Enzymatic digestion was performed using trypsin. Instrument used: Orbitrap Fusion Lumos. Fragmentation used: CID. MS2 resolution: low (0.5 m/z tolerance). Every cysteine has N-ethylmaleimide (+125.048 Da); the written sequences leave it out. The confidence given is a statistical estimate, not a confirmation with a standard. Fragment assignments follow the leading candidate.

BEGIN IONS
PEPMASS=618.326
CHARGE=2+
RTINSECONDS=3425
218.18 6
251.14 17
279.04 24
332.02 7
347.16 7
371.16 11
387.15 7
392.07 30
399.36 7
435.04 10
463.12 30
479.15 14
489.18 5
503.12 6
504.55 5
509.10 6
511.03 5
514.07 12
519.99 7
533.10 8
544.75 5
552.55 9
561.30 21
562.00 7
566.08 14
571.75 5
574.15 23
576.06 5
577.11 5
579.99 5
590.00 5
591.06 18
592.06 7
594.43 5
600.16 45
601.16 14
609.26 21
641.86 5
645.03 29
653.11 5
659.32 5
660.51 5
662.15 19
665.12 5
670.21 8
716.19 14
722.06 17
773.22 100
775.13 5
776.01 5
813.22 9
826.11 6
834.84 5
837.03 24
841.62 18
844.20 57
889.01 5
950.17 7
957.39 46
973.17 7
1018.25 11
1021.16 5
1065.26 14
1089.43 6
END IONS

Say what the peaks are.
y3 = 347.16; y5 = 574.15; y7 = 716.19; y8 = 773.22; y8^2+ = 387.15; y9 = 844.20; y10 = 957.39; y10^2+ = 479.15; y11^2+ = 552.55; b2 = 279.04; b3 = 392.07; b4 = 463.12; b5 = 519.99; b6 = 591.06; b7 = 662.15; b10 = 1018.25; b11 = 1089.43; a4 = 435.04; precursor-18^2+ = 609.26; b6 isotope = 592.06

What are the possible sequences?
MFLAGAANLEAK - 99%

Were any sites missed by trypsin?
None.